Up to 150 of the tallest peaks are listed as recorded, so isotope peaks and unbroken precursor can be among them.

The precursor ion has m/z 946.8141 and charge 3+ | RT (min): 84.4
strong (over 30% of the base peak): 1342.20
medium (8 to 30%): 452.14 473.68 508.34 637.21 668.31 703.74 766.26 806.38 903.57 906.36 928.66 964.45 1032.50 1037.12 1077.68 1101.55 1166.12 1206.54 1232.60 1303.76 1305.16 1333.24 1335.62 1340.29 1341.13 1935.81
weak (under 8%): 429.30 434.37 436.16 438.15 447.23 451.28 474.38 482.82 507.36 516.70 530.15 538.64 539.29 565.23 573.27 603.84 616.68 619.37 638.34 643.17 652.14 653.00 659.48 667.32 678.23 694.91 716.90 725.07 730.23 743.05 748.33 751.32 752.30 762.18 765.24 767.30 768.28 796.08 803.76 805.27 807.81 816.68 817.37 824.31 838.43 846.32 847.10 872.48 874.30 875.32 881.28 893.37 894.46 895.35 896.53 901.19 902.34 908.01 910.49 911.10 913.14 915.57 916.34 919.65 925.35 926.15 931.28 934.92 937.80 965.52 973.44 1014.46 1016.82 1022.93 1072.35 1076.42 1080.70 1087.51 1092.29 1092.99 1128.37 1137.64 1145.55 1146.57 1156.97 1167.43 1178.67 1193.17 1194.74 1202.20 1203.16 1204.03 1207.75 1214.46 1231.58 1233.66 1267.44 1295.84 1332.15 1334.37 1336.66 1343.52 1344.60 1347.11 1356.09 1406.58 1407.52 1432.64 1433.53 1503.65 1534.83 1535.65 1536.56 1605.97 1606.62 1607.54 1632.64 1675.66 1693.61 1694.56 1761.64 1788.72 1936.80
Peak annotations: 436.16 -> b1 | 451.28 -> y1 | 452.14 -> y5^2+ | 508.34 -> y2 | 565.23 -> b2 | 573.27 -> y7^2+ | 619.37 -> y3-18 | 637.21 -> y3 | 638.34 -> y3 M+1 | 668.31 -> b9^2+ | 678.23 -> b3 | 703.74 -> b10^2+ | 716.90 -> y10^2+ | 748.33 -> y4-18 | 752.30 -> y11^2+ | 766.26 -> y4 | 767.30 -> y4 M+1 | 768.28 -> b11^2+ | 806.38 -> b4 | 875.32 -> b5-18 | 881.28 -> y13^2+ | 893.37 -> b5 | 894.46 -> b5 M+1 | 903.57 -> y5 | 964.45 -> b6 | 965.52 -> b6 M+1 | 1014.46 -> y6-18 | 1032.50 -> y6 | 1037.12 -> b16^2+ | 1077.68 -> b7 | 1101.55 -> b17^2+ | 1137.64 -> y18^2+ | 1145.55 -> y7 | 1146.57 -> y7 M+1 | 1166.12 -> b18^2+ | 1194.74 -> b19^2+ | 1202.20 -> y19^2+ | 1206.54 -> b8 | 1232.60 -> y8 | 1233.66 -> y8 M+1 | 1303.76 -> y9 | 1335.62 -> b9 | 1336.66 -> b9 M+1 | 1406.58 -> b10 | 1407.52 -> b10 M+1 | 1432.64 -> y10 | 1433.53 -> y10 M+1 | 1535.65 -> b11 | 1536.56 -> b11 M+1 | 1606.62 -> b12 | 1607.54 -> b12 M+1 | 1935.81 -> b15 | 1936.80 -> b15 M+1
Peptide: (tmtpro)-MELQSALEEAEASLEHEEGK(tmtpro) (secure, 99%)
Chemical formula: C108[13C]14H198N26[15N]4O44S | Calculated mass: 2837.4250 Da | Error: -1.6 ppm | Bond coverage: 19 of 19 | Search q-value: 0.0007 | Protein match: Myosin-7 (MYH7, P12883) | Location: 1538-1557 | Taxon: Homo sapiens | Observed mass: 2837.420 Da

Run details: Sample species: Homo sapiens. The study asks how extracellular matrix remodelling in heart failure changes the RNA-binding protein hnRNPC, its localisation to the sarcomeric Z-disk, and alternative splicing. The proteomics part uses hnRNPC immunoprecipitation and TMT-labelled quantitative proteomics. Digestion: trypsin. Fragmentation by CID; spectra measured on Orbitrap Fusion Lumos. Expect fragment mass errors of up to 0.5 m/z.